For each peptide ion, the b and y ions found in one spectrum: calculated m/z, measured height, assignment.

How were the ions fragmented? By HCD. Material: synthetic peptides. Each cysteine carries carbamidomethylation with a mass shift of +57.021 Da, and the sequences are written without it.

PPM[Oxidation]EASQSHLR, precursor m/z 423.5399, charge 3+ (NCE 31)
'175.119' '40' y1 / '195.113' '7' b2 / '213.135' '38' y3^2 / '256.651' '30' y4^2
'288.203' '39' y2 / '399.714' '12' y7^2 / '425.262' '64' y3 / '464.236' '20' y8^2
'471.191' '24' b4 / '512.294' '100' y4 / '537.753' '30' y9^2 / '542.228' '21' b5
'586.280' '76' y10^2 / '629.260' '36' b6 / '640.353' '25' y5 / '727.385' '34' y6
'798.422' '27' y7 / '927.464' '36' y8

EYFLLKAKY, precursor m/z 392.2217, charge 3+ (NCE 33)
'182.081' '49' y1 / '255.158' '4' y4^2 / '293.113' '5' b2 / '310.176' '64' y2
'311.700' '28' y5^2 / '368.242' '50' y6^2 / '381.213' '56' y3 / '441.776' '31' y7^2
'509.308' '100' y4 / '622.392' '94' y5 / '735.476' '27' y6 / '882.545' '4' y7

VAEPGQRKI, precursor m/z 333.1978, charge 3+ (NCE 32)
'132.102' '4' y1 / '171.113' '10' b2 / '260.197' '5' y2 / '301.193' '5' y5^2
'349.719' '83' y6^2 / '416.298' '7' y3 / '544.357' '13' y4 / '601.378' '89' y5
'698.431' '100' y6

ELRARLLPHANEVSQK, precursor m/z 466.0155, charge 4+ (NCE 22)
'147.113' '33' y1 / '275.171' '7' y2 / '313.690' '4' b5^2 / '352.682' '11' y6^2
'362.203' '23' y3 / '362.889' '88' b9^3 / '386.568' '50' b10^3 / '388.201' '32' y7^2
'424.583' '44' b11^3 / '426.774' '8' b7^2 / '461.272' '33' y4 / '467.597' '80' b12^3
'475.301' '25' b8^2 / '488.276' '3' y13^3 / '500.620' '26' b13^3 / '505.257' '5' y9^2
'529.630' '31' b14^3 / '543.830' '100' b9^2 / '561.799' '4' y10^2 / '572.316' '17' b15^3
'590.314' '23' y5 / '618.341' '3' y11^2 / '636.370' '4' b11^2 / '700.891' '14' b12^2
'704.357' '27' y6 / '750.426' '7' b13^2 / '775.394' '13' y7 / '793.942' '9' b14^2

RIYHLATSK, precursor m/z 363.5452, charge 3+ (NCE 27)
'147.113' '24' y1 / '234.145' '25' y2 / '260.160' '5' y5^2 / '270.192' '10' b2
'285.661' '62' b4^2 / '335.193' '23' y3 / '342.203' '38' b5^2 / '377.722' '34' b6^2
'406.230' '55' y4 / '428.245' '13' b7^2 / '433.256' '67' b3 / '471.761' '3' b8^2
'519.314' '40' y5 / '570.315' '100' b4 / '656.373' '3' y6 / '683.399' '10' b5
'754.436' '7' b6